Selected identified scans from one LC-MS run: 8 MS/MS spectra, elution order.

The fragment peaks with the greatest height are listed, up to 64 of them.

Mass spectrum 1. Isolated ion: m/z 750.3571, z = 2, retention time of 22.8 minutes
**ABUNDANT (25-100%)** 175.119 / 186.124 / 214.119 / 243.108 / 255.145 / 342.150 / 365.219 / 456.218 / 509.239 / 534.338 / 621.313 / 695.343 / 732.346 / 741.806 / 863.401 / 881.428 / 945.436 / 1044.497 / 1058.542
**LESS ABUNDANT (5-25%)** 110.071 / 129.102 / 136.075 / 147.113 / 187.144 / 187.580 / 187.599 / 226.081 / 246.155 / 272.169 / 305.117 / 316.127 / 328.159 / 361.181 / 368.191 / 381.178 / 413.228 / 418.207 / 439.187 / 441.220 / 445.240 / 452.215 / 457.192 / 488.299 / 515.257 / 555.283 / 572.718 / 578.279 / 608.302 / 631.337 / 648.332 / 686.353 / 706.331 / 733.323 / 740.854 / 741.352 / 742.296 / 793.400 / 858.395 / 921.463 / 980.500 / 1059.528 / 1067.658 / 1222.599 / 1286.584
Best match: NVNQVSYSVGAM(ox)SK - 0.90
Molecular formula: C62H102N18O23S; From protein: Myosin heavy chain, muscle (PSYICH_LOCUS1747, A0A9P0CBR1); Residues: 415-428; Precursor neutral mass: 1498.700 Da
Fragment matches: y1-H2O (129.102) | imm. Y (136.075) | y1 (147.113) | a2 (186.124) | b2 (214.119) | b3 (328.159) | y3 (381.178) | b4-NH3 (439.187) | y5-CH4SO (445.240) | y4 (452.215) | b4 (456.218) | y5 (509.239) | b5 (555.283) | y11-NH3^2 (578.279) | y6 (608.302) | y7-CH4SO (631.337) | y7 (695.343) | precursor-H2O^2 (741.352) | y8 (858.395) | y9-CH4SO (881.428) | y9 (945.436) | y10-CH4SO (980.500) | y10 (1044.497) | y12-CH4SO (1222.599) | y12 (1286.584)

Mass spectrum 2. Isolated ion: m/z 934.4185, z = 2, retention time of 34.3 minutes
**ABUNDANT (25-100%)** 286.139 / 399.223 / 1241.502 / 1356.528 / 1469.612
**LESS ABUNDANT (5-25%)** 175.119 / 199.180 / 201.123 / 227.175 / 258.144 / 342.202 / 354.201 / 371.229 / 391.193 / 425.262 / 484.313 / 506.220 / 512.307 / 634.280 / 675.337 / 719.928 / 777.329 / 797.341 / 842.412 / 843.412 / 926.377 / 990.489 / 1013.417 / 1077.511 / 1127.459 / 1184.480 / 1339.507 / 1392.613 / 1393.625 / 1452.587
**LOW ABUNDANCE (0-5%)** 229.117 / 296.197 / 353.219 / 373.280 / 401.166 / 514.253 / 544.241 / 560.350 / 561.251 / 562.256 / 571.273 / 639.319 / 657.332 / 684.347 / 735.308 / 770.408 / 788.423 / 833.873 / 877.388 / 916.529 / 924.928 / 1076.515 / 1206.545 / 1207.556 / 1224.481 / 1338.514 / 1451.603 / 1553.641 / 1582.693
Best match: GDIIIDGGNSEYQDSER - 0.99
Molecular formula: C76H118N22O33; From protein: 6-phosphogluconate dehydrogenase, decarboxylating (PSYICH_LOCUS13550, A0A9P0D8A9); Residues: 96-112; Precursor neutral mass: 1866.822 Da
Fragment matches: y1 (175.119) | internal II-CO (199.180) | internal DI-CO (201.123) | internal II (227.175) | internal DI (229.117) | a3 (258.144) | b3 (286.139) | internal DII (342.202) | a4 (371.229) | y3 (391.193) | b4 (399.223) | a5 (484.313) | y4 (506.220) | b5 (512.307) | y5 (634.280) | y13^2 (735.308) | y6 (797.341) | y7 (926.377) | y8 (1013.417) | y9 (1127.459) | y10 (1184.480) | y11-NH3 (1224.481) | y11 (1241.502) | y12-H2O (1338.514) | y12-NH3 (1339.507) | y12 (1356.528) | y13-H2O (1451.603) | y13-NH3 (1452.587) | y13 (1469.612) | y14 (1582.693)

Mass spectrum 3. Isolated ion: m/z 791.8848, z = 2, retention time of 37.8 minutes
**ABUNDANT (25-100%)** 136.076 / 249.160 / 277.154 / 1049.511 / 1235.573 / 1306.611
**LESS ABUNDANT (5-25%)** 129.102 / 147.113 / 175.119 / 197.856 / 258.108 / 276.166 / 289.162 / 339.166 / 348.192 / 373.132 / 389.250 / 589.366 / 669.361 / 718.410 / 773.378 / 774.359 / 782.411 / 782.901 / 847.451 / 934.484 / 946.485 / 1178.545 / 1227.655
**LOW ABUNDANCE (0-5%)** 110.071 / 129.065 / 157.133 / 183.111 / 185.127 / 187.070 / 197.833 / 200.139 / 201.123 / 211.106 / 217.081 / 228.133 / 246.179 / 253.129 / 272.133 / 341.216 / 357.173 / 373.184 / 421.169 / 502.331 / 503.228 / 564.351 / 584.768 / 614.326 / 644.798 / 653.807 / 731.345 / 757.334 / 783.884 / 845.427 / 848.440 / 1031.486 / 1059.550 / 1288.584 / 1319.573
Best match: YIAGEDSEESILTR - 0.99
Molecular formula: C67H107N17O27; From protein: EF-hand domain-containing protein (PSYICH_LOCUS15239, A0A9P0D7L9); Residues: 159-172; Precursor neutral mass: 1581.755 Da
Fragment matches: internal AG (129.065) | imm. Y (136.076) | internal IA-CO (157.133) | y1 (175.119) | internal SI-H2O (183.111) | internal IA (185.127) | internal GE (187.070) | internal SI (201.123) | internal SE (217.081) | a2 (249.160) | internal AGE (258.108) | y2 (276.166) | b2 (277.154) | b3 (348.192) | internal AGED (373.132) | y3 (389.250) | y4 (502.331) | y5 (589.366) | y12-H2O^2 (644.798) | y12^2 (653.807) | y6 (718.410) | y7 (847.451) | y8 (934.484) | y9 (1049.511) | y10 (1178.545) | y11 (1235.573) | y12 (1306.611)

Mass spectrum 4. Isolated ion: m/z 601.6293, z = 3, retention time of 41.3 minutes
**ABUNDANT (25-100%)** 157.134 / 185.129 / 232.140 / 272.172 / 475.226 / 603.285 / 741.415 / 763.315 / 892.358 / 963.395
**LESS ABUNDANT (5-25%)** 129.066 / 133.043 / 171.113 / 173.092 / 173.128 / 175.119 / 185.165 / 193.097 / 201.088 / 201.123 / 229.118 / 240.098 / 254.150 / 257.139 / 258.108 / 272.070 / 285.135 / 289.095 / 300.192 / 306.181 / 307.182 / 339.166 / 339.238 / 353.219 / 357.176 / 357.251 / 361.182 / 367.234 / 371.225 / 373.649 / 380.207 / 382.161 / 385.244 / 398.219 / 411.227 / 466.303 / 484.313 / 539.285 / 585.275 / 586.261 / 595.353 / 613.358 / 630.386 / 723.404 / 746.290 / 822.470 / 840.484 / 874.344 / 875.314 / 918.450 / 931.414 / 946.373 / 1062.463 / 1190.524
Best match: LASIVEQVAEC(cam)QNEGR - 0.99
Molecular formula: C73H123N23O28S; From protein: Uncharacterized protein (PSYICH_LOCUS665, A0A9P0CKB1); Residues: 88-103; Precursor neutral mass: 1801.866 Da
Fragment matches: imm. C(cam) (133.043) | a2 (157.134) | internal VA (171.113) | internal AE-CO (173.092) | internal SI-CO (173.128) | y1 (175.119) | b2 (185.129) | internal AE (201.088) | internal SI (201.123) | internal VE (229.118) | y2 (232.140) | internal EQ-H2O (240.098) | b3-H2O (254.150) | internal EQ (258.108) | internal C(cam)Q (289.095) | internal SIV (300.192) | internal VEQ-H2O (339.166) | internal VEQ (357.176) | a4 (357.251) | y3 (361.182) | b4-H2O (367.234) | y6-NH3^2 (373.649) | y6^2 (382.161) | b4 (385.244) | b5-H2O (466.303) | y4 (475.226) | b5 (484.313) | y5-H2O (585.275) | y5-NH3 (586.261) | y5 (603.285) | b6 (613.358) | b7-H2O (723.404) | b7 (741.415) | y6-NH3 (746.290) | y6 (763.315) | b8-H2O (822.470) | b8 (840.484) | y7-H2O (874.344) | y7 (892.358) | y8-NH3 (946.373) | y8 (963.395) | y9 (1062.463) | y10 (1190.524)

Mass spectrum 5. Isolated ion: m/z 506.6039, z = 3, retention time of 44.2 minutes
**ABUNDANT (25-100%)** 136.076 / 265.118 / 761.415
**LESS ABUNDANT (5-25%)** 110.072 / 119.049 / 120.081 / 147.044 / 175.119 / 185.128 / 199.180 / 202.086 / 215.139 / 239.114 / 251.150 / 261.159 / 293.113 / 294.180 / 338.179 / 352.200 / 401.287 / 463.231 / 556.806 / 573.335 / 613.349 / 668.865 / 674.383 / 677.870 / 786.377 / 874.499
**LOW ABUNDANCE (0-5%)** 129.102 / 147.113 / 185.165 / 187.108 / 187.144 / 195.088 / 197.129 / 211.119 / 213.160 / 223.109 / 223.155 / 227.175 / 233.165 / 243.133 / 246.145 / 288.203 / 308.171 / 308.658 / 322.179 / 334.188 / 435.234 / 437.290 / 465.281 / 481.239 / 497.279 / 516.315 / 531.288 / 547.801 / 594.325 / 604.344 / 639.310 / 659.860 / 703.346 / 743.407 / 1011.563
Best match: YELTHLSTGDLLR - 0.99
Molecular formula: C67H108N18O22; From protein: Adenylate kinase (PSYICH_LOCUS9274, A0A9P0GFB1); Residues: 158-170; Precursor neutral mass: 1516.790 Da
Fragment matches: imm. H (110.072) | imm. Y (136.076) | y1 (175.119) | internal LT-CO (187.144) | internal LT-H2O (197.129) | internal LL-CO (199.180) | internal TH-CO (211.119) | internal LT (215.139) | internal HL-CO (223.155) | internal LL (227.175) | internal TH (239.114) | internal EL (243.133) | internal HL (251.150) | a2 (265.118) | y2 (288.203) | b2 (293.113) | internal LTH-H2O (334.188) | internal LTH (352.200) | y3 (401.287) | internal LTHL (465.281) | internal ELTH (481.239) | y9-H2O^2 (497.279) | y4 (516.315) | y10-H2O^2 (547.801) | y10^2 (556.806) | y5 (573.335) | y11-H2O^2 (604.344) | y11^2 (613.349) | y12-H2O^2 (668.865) | y6 (674.383) | y12^2 (677.870) | y7-H2O (743.407) | y7 (761.415) | y8 (874.499) | y9 (1011.563)

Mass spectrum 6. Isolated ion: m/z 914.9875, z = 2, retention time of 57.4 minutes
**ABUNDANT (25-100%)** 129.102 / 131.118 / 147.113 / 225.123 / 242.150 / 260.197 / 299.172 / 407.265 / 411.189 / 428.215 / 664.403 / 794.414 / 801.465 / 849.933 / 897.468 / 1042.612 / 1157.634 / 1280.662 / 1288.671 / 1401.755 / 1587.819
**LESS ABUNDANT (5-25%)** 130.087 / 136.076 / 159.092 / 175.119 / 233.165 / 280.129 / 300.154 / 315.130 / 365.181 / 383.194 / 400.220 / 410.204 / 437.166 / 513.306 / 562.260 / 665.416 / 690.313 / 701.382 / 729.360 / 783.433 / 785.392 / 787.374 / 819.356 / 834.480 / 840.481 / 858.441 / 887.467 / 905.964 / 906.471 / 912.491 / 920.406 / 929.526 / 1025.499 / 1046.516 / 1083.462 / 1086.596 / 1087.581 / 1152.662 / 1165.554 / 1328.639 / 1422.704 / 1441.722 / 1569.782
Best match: LQGELMDLQHGSLFLK - 0.99
Molecular formula: C82H133N21O24S; From protein: L-lactate dehydrogenase (PSYICH_LOCUS1079, A0A9P0CBB3); Residues: 58-73; Precursor neutral mass: 1827.960 Da
Fragment matches: y1-H2O (129.102) | y1-NH3 (130.087) | y1 (147.113) | b2-NH3 (225.123) | b2 (242.150) | y2 (260.197) | b3 (299.172) | internal GEL (300.154) | internal QGE (315.130) | a4 (400.220) | y3 (407.265) | b4-H2O (410.204) | b4-NH3 (411.189) | b4 (428.215) | y6 (664.403) | y12^2 (701.382) | b14^2 (785.392) | b7 (787.374) | y14^2 (794.414) | y7 (801.465) | y15-NH3^2 (849.933) | y15^2 (858.441) | precursor-NH3^2 (906.471) | y8-NH3 (912.491) | y8 (929.526) | y9 (1042.612) | y10 (1157.634) | y11 (1288.671) | y12 (1401.755) | b13 (1422.704) | b14 (1569.782) | y14 (1587.819)

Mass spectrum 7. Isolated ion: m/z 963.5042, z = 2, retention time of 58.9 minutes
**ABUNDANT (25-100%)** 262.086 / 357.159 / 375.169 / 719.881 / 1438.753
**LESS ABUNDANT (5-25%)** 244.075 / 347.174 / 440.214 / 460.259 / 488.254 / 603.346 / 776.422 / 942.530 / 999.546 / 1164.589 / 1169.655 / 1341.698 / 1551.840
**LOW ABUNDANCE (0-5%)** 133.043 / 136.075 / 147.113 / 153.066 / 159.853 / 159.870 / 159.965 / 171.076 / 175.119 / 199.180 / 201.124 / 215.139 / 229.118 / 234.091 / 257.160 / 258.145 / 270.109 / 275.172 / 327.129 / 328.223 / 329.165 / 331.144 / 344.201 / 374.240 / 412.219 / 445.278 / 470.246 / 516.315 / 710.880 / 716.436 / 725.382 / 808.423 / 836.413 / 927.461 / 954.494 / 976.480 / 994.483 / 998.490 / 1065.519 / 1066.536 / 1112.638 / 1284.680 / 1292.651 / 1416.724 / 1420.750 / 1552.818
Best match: C(cam)TIIPGDGIGPEISAAVQK - 0.99
Molecular formula: C83H140N22O28S; From protein: Isocitrate dehydrogenase [NAD] subunit, mitochondrial (PSYICH_LOCUS1869, A0A9P0CB02); Residues: 56-74; Precursor neutral mass: 1924.994 Da
Fragment matches: a1 (133.043) | y1 (147.113) | internal IS (201.124) | internal TI (215.139) | a2 (234.091) | b2-H2O (244.075) | y2-H2O (257.160) | y2-NH3 (258.145) | b2 (262.086) | internal PGD (270.109) | y2 (275.172) | internal PGDG (327.129) | internal TII (328.223) | a3 (347.174) | b3-H2O (357.159) | y3 (374.240) | b3 (375.169) | internal PGDGI (440.214) | y4 (445.278) | a4 (460.259) | b4-H2O (470.246) | b4 (488.254) | y5 (516.315) | y6 (603.346) | y15-H2O^2 (710.880) | y7 (716.436) | y15^2 (719.881) | y16^2 (776.422) | b9 (927.461) | y9 (942.530) | precursor-H2O^2 (954.494) | y10 (999.546) | y11 (1112.638) | y12 (1169.655) | y13 (1284.680) | y14 (1341.698) | y15-H2O (1420.750) | y15 (1438.753) | y16 (1551.840)

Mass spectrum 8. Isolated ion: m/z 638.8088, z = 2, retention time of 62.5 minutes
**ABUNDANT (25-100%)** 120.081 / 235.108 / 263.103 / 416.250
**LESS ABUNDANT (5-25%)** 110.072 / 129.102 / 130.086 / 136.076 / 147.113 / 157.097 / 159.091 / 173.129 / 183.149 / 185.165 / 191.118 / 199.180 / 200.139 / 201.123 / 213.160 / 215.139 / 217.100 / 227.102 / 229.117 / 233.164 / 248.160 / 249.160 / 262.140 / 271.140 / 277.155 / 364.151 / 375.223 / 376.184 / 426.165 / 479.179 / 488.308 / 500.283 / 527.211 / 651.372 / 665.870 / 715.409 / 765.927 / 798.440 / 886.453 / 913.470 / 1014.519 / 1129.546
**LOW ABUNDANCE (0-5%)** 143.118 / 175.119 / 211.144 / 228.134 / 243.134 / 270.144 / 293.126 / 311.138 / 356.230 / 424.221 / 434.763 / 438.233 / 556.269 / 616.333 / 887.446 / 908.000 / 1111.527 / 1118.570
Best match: FDTDFYILDK - 0.99
Molecular formula: C61H85N11O19; From protein: Aspartate--tRNA ligase, cytoplasmic (PSYICH_LOCUS49, A0A9P0G6Y5); Residues: 410-419; Precursor neutral mass: 1275.603 Da
Fragment matches: imm. F (120.081) | y1-H2O (129.102) | y1-NH3 (130.086) | imm. Y (136.076) | y1 (147.113) | internal LD-CO (201.123) | internal LD (229.117) | a2 (235.108) | internal YI-CO (249.160) | y2 (262.140) | b2 (263.103) | internal YI (277.155) | internal FY (311.138) | b3 (364.151) | y3 (375.223) | internal FYI (424.221) | internal DFY (426.165) | b4 (479.179) | y4 (488.308) | internal TDFY (527.211) | y9-H2O^2 (556.269) | y5 (651.372) | y6 (798.440) | y7 (913.470) | y8 (1014.519) | y9-H2O (1111.527) | y9 (1129.546)

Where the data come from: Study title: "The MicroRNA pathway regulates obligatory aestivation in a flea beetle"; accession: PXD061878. The material is from Psylliodes chrysocephalus. Sample details: material: whole body, adult females (pool of 4). Proteolysis was carried out with trypsin. Acquired on Q Exactive with HCD.